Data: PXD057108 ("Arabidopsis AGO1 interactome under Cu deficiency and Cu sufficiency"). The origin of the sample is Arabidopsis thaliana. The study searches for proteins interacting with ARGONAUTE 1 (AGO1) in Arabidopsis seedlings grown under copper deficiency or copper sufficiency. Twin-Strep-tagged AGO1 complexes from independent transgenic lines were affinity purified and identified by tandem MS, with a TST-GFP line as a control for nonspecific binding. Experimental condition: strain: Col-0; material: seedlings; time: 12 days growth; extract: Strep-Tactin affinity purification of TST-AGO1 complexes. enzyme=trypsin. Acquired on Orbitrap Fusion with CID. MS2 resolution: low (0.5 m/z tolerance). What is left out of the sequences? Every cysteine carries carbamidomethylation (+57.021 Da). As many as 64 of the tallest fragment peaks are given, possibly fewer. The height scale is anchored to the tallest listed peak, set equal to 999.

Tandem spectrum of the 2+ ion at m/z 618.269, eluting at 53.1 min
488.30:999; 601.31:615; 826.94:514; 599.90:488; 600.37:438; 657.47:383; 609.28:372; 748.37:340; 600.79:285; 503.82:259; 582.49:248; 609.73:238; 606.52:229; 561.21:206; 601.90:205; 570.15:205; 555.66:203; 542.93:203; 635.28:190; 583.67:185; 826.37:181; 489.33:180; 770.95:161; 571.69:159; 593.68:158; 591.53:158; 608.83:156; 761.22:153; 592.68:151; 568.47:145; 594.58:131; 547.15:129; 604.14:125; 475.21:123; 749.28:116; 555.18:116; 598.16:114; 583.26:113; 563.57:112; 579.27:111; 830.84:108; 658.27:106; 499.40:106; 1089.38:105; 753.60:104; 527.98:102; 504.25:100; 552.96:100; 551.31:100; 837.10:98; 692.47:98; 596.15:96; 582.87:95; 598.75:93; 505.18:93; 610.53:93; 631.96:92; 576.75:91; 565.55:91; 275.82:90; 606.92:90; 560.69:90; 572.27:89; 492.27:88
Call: (pyro)-QTFDCLPDEK (0.98)
PTMs: cyclisation to pyroglutamate on the N-terminus; Chemical formula: C53H78N12O20S; Calculated monoisotopic mass: 1234.5176 Da; Intensity explained: 27%; Backbone bonds with an ion: 4 of 9; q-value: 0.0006; Precursor neutral mass: 1234.523 Da
Annotated peaks:
488.30:999 y4; 601.31:615 y5; 826.94:514 unassigned; 599.90:488 unassigned; 600.37:438 unassigned; 657.47:383 unassigned; 609.28:372 prec-H2O^2; 748.37:340 b6; 600.79:285 unassigned; 503.82:259 unassigned; 582.49:248 unassigned; 609.73:238 unassigned; 606.52:229 unassigned; 561.21:206 unassigned; 601.90:205 unassigned; 570.15:205 unassigned; 555.66:203 unassigned; 542.93:203 unassigned; 635.28:190 b5; 583.67:185 unassigned; 826.37:181 unassigned; 489.33:180 y4 iso1; 770.95:161 unassigned; 571.69:159 unassigned; 593.68:158 unassigned; 591.53:158 unassigned; 608.83:156 unassigned; 761.22:153 y6; 592.68:151 unassigned; 568.47:145 unassigned; 594.58:131 unassigned; 547.15:129 unassigned; 604.14:125 unassigned; 475.21:123 b4; 749.28:116 b6 iso1; 555.18:116 unassigned; 598.16:114 unassigned; 583.26:113 unassigned; 563.57:112 unassigned; 579.27:111 unassigned; 830.84:108 unassigned; 658.27:106 unassigned; 499.40:106 unassigned; 1089.38:105 b9; 753.60:104 unassigned; 527.98:102 unassigned; 504.25:100 unassigned; 552.96:100 unassigned; 551.31:100 unassigned; 837.10:98 unassigned; 692.47:98 unassigned; 596.15:96 unassigned; 582.87:95 unassigned; 598.75:93 unassigned; 505.18:93 unassigned; 610.53:93 unassigned; 631.96:92 unassigned; 576.75:91 unassigned; 565.55:91 unassigned; 275.82:90 unassigned; 606.92:90 unassigned; 560.69:90 unassigned; 572.27:89 unassigned; 492.27:88 unassigned